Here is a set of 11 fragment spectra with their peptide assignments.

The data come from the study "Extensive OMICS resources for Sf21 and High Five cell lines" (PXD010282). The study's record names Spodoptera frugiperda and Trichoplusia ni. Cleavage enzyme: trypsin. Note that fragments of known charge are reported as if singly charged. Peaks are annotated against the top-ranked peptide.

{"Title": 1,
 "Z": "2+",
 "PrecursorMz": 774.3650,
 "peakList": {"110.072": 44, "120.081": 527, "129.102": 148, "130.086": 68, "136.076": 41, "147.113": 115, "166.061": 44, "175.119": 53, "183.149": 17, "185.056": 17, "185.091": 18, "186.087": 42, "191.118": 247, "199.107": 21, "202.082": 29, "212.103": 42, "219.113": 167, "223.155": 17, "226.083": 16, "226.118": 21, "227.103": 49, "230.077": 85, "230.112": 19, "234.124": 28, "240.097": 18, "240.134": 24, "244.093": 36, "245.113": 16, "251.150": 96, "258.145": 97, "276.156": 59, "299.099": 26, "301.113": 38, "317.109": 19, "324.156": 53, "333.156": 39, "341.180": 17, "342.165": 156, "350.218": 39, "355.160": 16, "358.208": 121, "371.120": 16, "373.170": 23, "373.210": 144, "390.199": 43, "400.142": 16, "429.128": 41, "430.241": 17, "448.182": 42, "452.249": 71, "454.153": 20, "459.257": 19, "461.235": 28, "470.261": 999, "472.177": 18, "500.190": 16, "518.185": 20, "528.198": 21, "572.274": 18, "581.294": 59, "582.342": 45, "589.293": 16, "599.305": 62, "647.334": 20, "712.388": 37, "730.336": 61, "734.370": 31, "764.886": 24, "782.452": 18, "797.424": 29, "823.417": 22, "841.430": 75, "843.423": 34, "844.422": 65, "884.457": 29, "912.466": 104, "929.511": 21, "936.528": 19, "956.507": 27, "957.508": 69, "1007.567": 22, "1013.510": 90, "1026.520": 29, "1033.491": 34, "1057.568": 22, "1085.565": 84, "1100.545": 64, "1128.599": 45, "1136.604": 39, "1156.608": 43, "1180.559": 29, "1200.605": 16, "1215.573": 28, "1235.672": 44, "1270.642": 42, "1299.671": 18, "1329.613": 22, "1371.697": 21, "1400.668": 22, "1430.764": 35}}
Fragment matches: y1 +K 147.113, y2 +E 276.156, y3 +P 373.210, y4 +P 470.261, y5 +E 599.305, y6 +I 712.388, y7 +E 841.430, y8 +A 912.466, y9 +T 1013.510, y10 +S 1100.545, y11 +D 1215.573, y12 +N 1329.613, b2 +FA 219.113, b3 +N 333.156, b4 +D 448.182, y1-H2O 129.102, y1-NH3 130.086, y2-H2O 258.145, y4-H2O 452.249, y5-H2O 581.294, y7-H2O 823.417, b5-NH3 518.185, a2 191.118, AN internal 186.087, EP-CO internal 199.107, ND-CO internal 202.082, EP internal 227.103, ND internal 230.077, NDS-H2O internal 299.099, AND internal 301.113, NDS internal 317.109, EPP internal 324.156, F immonium 120.081
Candidates:
* FANDSTAEIEPPEK (high, 99%)

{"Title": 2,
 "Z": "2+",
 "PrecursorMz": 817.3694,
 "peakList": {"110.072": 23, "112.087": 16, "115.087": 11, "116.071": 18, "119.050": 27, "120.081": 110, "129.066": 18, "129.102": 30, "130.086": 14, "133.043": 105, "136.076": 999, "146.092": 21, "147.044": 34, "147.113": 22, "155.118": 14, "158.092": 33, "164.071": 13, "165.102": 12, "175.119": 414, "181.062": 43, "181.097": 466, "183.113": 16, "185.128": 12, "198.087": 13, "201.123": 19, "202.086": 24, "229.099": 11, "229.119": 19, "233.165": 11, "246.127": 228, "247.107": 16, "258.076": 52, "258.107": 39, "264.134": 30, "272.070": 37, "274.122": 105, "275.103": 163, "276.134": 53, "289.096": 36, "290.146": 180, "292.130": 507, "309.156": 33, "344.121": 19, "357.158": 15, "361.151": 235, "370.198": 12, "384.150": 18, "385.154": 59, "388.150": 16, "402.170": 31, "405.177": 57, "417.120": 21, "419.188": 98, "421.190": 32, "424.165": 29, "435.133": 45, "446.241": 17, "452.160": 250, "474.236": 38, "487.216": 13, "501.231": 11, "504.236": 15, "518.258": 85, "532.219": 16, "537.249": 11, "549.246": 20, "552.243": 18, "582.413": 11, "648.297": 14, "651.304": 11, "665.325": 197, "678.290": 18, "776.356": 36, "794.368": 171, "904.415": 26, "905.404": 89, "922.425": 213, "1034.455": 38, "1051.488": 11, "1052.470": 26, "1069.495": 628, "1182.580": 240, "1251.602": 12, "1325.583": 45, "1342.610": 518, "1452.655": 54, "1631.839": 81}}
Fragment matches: y1 +R 175.119, y2 +D 290.146, y3 +E 419.188, y4 +V 518.258, y5 +F 665.325, y6 +E 794.368, y7 +Q 922.425, y8 +F 1069.495, y9 +I 1182.580, y10 +C[+57.0215] 1342.610, b2 +YQ 292.130, b3 +C[+57.0215] 452.160, y1-NH3 158.092, y4-NH3 501.231, y5-NH3 648.297, y6-H2O 776.356, y7-H2O 904.415, y7-NH3 905.404, y8-H2O 1051.488, y8-NH3 1052.470, y10-NH3 1325.583, y11-H2O 1452.655, b2-H2O 274.122, b2-NH3 275.103, b3-NH3 435.133, a2 264.134, a3 424.165, VE-CO internal 201.123, VE internal 229.119, QE internal 258.107, FQ internal 276.134, QC[+57.0215] internal 289.096, FQE internal 405.177, C[+57.0215]IF internal 421.190, QC[+57.0215]IF internal 549.246, FQEF internal 552.243, R-NH3 immonium 112.087, F immonium 120.081, C(cam) immonium 133.043, Y immonium 136.076
Candidates:
* YQC[+57.0215]IFQEFVEDR (high, 99%)

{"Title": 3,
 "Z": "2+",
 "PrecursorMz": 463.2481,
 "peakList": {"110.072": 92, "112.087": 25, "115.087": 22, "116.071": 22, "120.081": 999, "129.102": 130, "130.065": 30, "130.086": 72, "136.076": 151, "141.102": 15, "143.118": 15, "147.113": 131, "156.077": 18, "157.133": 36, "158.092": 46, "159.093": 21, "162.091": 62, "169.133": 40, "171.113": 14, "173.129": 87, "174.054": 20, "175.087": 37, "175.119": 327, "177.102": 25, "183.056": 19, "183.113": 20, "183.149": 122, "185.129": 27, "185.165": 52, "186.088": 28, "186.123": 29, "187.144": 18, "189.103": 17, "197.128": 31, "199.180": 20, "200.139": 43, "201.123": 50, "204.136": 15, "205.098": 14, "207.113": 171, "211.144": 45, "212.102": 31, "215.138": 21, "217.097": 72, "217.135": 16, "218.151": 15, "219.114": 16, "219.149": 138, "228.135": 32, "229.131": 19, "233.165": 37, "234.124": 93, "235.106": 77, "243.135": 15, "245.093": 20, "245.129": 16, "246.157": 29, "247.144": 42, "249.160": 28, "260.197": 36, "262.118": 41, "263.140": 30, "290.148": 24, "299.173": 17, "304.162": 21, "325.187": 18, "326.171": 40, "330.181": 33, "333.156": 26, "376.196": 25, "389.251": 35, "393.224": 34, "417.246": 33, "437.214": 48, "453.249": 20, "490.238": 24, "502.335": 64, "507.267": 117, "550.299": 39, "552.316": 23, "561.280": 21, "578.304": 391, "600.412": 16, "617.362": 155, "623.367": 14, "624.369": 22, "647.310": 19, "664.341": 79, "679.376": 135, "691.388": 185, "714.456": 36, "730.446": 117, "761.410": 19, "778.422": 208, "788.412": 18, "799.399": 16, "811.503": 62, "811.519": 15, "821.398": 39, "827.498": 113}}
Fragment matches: y1 +R 175.119, y2 +A 246.157, y3 +F 393.224, y4 +N 507.267, y5 +A 578.304, y6 +I 691.388, y7 +S 778.422, b2 +FS 235.106, y1-NH3 158.092, y2-NH3 229.131, y3-NH3 376.196, y4-NH3 490.238, y5-NH3 561.280, b2-H2O 217.097, b3-H2O 330.181, a2 207.113, IA-CO internal 157.133, SI-CO internal 173.129, SI-H2O internal 183.113, IA internal 185.129, AN internal 186.088, SI internal 201.123, FA internal 219.114, NF-CO internal 234.124, NF internal 262.118, IAN internal 299.173, ANF internal 333.156, R-NH3 immonium 112.087, F immonium 120.081
Candidates:
* FSIANFAR (high, 99%)

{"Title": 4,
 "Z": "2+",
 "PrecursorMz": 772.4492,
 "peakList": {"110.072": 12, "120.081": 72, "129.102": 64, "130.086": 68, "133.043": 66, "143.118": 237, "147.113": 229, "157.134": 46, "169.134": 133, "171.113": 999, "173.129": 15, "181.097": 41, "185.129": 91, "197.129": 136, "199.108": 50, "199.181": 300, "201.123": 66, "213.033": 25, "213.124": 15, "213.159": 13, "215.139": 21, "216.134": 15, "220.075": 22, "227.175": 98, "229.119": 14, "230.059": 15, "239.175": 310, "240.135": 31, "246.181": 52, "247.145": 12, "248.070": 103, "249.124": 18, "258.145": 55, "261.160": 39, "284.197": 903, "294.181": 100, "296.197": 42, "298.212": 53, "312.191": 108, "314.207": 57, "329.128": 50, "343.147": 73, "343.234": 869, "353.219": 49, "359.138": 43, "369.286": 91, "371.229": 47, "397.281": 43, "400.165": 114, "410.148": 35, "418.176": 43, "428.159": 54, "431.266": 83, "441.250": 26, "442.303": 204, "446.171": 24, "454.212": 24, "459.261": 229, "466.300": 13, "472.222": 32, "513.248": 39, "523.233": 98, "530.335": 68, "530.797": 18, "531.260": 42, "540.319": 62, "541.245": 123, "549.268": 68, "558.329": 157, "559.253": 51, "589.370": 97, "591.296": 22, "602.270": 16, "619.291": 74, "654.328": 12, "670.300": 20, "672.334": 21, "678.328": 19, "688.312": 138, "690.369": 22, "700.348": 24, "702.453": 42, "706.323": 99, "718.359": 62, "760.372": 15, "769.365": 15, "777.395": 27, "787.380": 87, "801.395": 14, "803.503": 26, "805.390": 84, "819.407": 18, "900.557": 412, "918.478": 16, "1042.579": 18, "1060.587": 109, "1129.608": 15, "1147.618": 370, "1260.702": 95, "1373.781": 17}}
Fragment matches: y1 +K 147.113, y2 +V 246.181, y3 +P 343.234, y4 +V 442.303, y5 +F 589.370, y6 +L 702.453, y7 +T 803.503, y8 +P 900.557, y9 +C[+57.0215] 1060.587, y9++ 530.797, y10 +S 1147.618, y11 +I 1260.702, y12 +L 1373.781, b2 +VA 171.113, b3 +L 284.197, b4 +I 397.281, y1-H2O 129.102, y1-NH3 130.086, y9-H2O 1042.579, y10-H2O 1129.608, b5-H2O 466.300, a2 143.118, a4 369.286, AL-CO internal 157.134, VP-CO internal 169.134, IS-CO internal 173.129, PT-H2O internal 181.097, AL internal 185.129, VP internal 197.129, PT internal 199.108, LI-CO internal 199.181, IS internal 201.123, TL internal 215.139, SC[+57.0215]-CO internal 220.075, LI internal 227.175, SC[+57.0215]-H2O internal 230.059, FV internal 247.145, SC[+57.0215] internal 248.070, LF internal 261.160, PTL-H2O internal 294.181, VPV internal 296.197, ALI internal 298.212, PTL internal 312.191, LIS internal 314.207, C[+57.0215]PT internal 359.138, SC[+57.0215]PT internal 446.171, PTLF internal 459.261, C[+57.0215]PTL internal 472.222, PTLFV internal 558.329, F immonium 120.081, C(cam) immonium 133.043
Candidates:
* VALISC[+57.0215]PTLFVPVK (high, 99%)

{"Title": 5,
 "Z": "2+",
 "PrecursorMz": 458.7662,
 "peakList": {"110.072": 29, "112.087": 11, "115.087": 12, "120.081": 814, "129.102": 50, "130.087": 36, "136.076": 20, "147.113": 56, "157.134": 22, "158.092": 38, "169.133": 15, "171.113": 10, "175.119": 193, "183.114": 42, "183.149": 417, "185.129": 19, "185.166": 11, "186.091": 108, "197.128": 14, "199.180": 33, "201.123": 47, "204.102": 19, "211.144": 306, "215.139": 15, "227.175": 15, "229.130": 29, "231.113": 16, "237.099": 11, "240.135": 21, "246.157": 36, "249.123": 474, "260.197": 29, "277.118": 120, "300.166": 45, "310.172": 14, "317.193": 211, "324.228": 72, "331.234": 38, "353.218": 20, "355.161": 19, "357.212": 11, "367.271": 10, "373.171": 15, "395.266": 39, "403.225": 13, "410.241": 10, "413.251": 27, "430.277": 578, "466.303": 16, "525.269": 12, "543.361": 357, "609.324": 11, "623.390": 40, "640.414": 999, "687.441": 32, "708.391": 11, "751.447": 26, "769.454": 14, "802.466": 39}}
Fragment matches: y1 +R 175.119, y2 +A 246.157, y3 +A 317.193, y4 +I 430.277, y5 +L 543.361, y6 +P 640.414, y7 +E 769.454, b2 +FE 277.118, y1-NH3 158.092, y2-NH3 229.130, y3-NH3 300.166, y4-NH3 413.251, y6-NH3 623.390, y7-H2O 751.447, a2 249.123, IA-CO internal 157.134, PL-CO internal 183.149, IA internal 185.129, LI-CO internal 199.180, PL internal 211.144, LI internal 227.175, PLI internal 324.228, PLIA internal 395.266, PLIAA internal 466.303, R-NH3 immonium 112.087, F immonium 120.081
Candidates:
* FEPLIAAR (high, 99%)

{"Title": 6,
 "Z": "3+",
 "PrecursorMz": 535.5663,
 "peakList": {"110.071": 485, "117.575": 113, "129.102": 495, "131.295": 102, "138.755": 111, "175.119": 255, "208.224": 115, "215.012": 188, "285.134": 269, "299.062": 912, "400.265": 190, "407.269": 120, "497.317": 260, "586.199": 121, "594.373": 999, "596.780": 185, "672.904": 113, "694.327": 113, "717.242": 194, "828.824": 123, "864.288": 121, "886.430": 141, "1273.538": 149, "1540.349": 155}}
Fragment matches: y1 +R 175.119, y3 +PK 400.265, y4 +P 497.317, y5 +P 594.373, b2 +FH 285.134, b6 717.242, b7 +M[+15.9949] 864.288, H immonium 110.071
Candidates:
* FHDDSDM[+15.9949]M[+15.9949]PPPKR (high, 99%)

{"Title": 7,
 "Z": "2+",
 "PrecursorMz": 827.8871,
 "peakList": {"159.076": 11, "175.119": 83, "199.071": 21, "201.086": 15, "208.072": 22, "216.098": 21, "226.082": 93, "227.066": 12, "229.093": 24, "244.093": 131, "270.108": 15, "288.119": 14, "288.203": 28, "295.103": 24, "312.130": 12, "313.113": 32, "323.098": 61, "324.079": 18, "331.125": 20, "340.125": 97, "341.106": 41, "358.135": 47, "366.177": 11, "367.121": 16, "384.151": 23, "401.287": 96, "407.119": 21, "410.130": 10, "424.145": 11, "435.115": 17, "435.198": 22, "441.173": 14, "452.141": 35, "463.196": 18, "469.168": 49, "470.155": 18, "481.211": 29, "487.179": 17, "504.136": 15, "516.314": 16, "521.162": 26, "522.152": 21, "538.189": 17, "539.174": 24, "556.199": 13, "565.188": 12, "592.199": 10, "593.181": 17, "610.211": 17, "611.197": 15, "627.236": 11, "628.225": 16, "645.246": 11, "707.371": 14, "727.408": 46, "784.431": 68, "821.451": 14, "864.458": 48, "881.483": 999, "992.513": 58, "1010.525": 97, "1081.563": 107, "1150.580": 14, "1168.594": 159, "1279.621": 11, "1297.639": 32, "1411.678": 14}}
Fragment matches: y1 +R 175.119, y2 +I 288.203, y3 +I 401.287, y4 +D 516.314, y6 +PN 727.408, y7 +G 784.431, y8 +P 881.483, y9 +E 1010.525, y10 +A 1081.563, y11 +S 1168.594, y12 +E 1297.639, y13 +N 1411.678, b2 +EN 244.093, b3 +N 358.135, b4 +E 487.179, b6 +SA 645.246, y8-NH3 864.458, y9-H2O 992.513, y11-H2O 1150.580, y12-H2O 1279.621, b2-H2O 226.082, b2-NH3 227.066, b3-H2O 340.125, b3-NH3 341.106, b4-H2O 469.168, b4-NH3 470.155, b5-H2O 556.199, b6-H2O 627.236, b6-NH3 628.225, a2 216.098, SA internal 159.076, AE internal 201.086, NN internal 229.093, ESA-H2O internal 270.108, ESA internal 288.119, NES-H2O internal 313.113, NES internal 331.125, PGPN internal 366.177, GPND internal 384.151
Candidates:
* ENNESAEPGPNDIIR (high, 99%)

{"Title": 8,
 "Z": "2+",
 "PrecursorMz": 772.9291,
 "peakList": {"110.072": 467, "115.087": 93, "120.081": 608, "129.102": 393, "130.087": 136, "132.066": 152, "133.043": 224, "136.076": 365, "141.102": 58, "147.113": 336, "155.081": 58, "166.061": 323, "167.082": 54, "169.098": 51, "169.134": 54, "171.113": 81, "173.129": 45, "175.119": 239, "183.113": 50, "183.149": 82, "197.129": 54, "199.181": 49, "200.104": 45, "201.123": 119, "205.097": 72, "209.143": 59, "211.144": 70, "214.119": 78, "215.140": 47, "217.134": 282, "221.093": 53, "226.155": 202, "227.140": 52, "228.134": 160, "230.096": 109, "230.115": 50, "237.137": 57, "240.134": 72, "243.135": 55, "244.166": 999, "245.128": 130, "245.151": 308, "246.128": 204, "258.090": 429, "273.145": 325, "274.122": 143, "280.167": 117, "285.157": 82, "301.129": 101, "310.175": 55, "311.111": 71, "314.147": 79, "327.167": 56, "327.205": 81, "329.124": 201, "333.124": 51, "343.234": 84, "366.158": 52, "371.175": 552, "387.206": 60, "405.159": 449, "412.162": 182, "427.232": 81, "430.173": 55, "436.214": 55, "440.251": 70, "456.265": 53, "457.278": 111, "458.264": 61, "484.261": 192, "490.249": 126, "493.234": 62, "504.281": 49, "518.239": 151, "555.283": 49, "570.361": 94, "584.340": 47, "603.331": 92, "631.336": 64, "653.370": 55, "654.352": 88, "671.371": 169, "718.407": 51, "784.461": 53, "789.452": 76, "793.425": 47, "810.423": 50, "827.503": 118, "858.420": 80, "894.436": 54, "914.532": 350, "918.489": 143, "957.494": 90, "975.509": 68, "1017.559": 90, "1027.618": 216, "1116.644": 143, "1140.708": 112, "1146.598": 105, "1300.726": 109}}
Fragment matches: y1 +K 147.113, y2 +P 244.166, y3 +V 343.234, y4 +N 457.278, y5 +L 570.361, y8 +GTV 827.503, y9 +S 914.532, y10 +I 1027.618, y11 +L 1140.708, y12 +C[+57.0215] 1300.726, b2 +FP 245.128, b3 +C[+57.0215] 405.159, b4 +L 518.239, y1-H2O 129.102, y1-NH3 130.087, y2-H2O 226.155, y2-NH3 227.140, y4-NH3 440.251, b8-H2O 858.420, b9-H2O 957.494, a2 217.134, a4 490.249, VLN internal 327.205, PC[+57.0215]L internal 371.175, C[+57.0215]LI internal 387.206, PC[+57.0215]LI internal 484.261, F immonium 120.081, C(cam) immonium 133.043
Candidates:
* FPC[+57.0215]LISGTVLNVPK (high, 99%)

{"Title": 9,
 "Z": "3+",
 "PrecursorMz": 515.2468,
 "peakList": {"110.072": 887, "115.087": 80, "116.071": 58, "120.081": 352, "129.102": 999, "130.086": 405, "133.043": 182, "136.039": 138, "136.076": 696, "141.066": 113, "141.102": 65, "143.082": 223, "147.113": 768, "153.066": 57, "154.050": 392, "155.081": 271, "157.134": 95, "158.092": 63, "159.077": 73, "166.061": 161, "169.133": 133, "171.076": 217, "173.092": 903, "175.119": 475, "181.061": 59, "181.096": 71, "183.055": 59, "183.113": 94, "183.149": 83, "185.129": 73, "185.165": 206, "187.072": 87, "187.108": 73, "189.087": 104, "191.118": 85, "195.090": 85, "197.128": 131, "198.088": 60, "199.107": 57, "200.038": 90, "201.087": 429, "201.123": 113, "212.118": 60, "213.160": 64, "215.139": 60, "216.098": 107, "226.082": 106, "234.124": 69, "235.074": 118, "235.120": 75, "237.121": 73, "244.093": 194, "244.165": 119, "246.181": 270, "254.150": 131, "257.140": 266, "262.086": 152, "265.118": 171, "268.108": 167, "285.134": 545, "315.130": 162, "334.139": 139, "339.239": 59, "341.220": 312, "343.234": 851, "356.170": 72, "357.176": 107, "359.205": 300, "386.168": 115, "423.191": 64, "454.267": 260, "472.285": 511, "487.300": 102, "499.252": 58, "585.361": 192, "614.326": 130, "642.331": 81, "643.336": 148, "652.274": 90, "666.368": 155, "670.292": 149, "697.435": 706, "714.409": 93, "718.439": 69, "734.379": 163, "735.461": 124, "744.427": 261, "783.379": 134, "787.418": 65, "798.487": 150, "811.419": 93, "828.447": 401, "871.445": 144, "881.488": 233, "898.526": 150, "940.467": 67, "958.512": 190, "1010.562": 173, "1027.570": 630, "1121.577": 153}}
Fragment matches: y1 +R 175.119, y3 +PS 359.205, y4 +K 487.300, y6 +PL 697.435, y7 +T 798.487, y8 +C[+57.0215] 958.512, y9 +Y 1121.577, b2 +SM[+15.9949] 235.074, y1-NH3 158.092, b2-CH4SO 171.076, C(cam) immonium 133.043, Y immonium 136.076
Candidates:
* SM[+15.9949]STYC[+57.0215]TPLKPSR (fairly high, 90%)

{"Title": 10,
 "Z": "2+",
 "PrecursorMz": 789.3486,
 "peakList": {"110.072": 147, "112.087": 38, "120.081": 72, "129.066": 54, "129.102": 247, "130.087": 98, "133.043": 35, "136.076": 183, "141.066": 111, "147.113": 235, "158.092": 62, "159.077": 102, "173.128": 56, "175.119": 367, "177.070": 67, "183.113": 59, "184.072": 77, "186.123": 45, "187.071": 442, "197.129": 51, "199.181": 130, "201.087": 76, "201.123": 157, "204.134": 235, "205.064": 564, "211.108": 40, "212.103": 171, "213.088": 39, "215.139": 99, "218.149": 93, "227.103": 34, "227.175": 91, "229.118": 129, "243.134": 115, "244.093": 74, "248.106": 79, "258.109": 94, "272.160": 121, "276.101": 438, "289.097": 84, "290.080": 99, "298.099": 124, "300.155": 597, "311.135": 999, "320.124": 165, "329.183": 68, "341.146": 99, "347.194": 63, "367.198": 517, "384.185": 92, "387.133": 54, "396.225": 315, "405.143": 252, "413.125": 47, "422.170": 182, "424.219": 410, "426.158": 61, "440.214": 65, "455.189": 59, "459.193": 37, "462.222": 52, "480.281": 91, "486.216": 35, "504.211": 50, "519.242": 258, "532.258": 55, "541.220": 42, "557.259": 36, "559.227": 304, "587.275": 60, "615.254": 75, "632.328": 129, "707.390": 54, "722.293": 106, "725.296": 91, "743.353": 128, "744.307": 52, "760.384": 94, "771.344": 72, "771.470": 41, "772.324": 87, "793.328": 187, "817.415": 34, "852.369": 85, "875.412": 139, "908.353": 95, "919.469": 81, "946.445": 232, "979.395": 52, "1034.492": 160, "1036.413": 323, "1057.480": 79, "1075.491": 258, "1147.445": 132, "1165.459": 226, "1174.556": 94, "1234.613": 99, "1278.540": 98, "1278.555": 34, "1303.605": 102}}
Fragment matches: y1 +K 147.113, y3 +C[+57.0215]D 422.170, y4 +H 559.227, y5 +Y 722.293, y6 +A 793.328, y7 +D 908.353, y8 +A 979.395, y9 +G 1036.413, y10 +E 1165.459, y11 +L 1278.540, b2 +GE 187.071, b3 +L 300.155, y1-H2O 129.102, y1-NH3 130.087, y3-NH3 405.143, y4-H2O 541.220, y10-H2O 1147.445, a2 159.077, a3 272.160, GAD internal 244.093, EGA internal 258.109, HC[+57.0215]D internal 413.125, H immonium 110.072, C(cam) immonium 133.043, Y immonium 136.076
Candidates:
* GELLEGADAYHC[+57.0215]DK (high, 99%)

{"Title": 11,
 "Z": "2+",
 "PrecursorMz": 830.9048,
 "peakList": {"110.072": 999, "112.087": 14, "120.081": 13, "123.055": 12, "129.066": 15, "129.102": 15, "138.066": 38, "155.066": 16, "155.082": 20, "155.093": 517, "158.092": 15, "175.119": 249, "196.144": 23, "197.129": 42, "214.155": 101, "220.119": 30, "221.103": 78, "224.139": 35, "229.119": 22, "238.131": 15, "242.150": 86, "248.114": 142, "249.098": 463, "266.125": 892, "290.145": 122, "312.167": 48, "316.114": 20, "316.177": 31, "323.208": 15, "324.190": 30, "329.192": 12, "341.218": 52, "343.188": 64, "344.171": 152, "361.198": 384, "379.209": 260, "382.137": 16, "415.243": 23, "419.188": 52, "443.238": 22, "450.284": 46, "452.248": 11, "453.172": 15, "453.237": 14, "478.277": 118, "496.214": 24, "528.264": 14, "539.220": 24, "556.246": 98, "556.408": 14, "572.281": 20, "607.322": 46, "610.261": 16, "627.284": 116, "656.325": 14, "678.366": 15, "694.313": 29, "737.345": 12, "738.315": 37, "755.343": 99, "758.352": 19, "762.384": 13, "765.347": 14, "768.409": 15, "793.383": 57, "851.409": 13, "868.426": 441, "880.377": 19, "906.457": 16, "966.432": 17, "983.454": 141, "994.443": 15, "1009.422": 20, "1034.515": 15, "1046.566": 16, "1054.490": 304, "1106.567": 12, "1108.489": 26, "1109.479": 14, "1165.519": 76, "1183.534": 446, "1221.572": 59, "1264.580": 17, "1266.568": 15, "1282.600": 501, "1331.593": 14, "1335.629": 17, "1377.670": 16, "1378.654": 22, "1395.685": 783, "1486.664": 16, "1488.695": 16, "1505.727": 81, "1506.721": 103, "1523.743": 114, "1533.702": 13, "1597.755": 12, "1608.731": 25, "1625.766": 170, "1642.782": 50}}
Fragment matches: y1 +R 175.119, y2 +D 290.145, y3 +E 419.188, y4 +H 556.246, y5 +A 627.284, y6 +Q 755.343, y7 +I 868.426, y8 +D 983.454, y9 +A 1054.490, y10 +E 1183.534, y11 +V 1282.600, y12 +L 1395.685, y13 +Q 1523.743, b2 +HQ 266.125, b3 +L 379.209, b4 +V 478.277, b5 +E 607.322, b7 +AD 793.383, y1-NH3 158.092, y4-NH3 539.220, y5-NH3 610.261, y6-NH3 738.315, y8-NH3 966.432, y10-H2O 1165.519, y11-H2O 1264.580, y12-H2O 1377.670, y12-NH3 1378.654, y13-H2O 1505.727, y13-NH3 1506.721, b2-H2O 248.114, b2-NH3 249.098, b3-H2O 361.198, a2 238.131, a4 450.284, QL-CO internal 214.155, VE internal 229.119, QL internal 242.150, EAD internal 316.114, QLV internal 341.218, HED internal 382.137, AHED internal 453.172, H immonium 110.072, R-NH3 immonium 112.087
Candidates:
* HQLVEADIQAHEDR (high, 99%)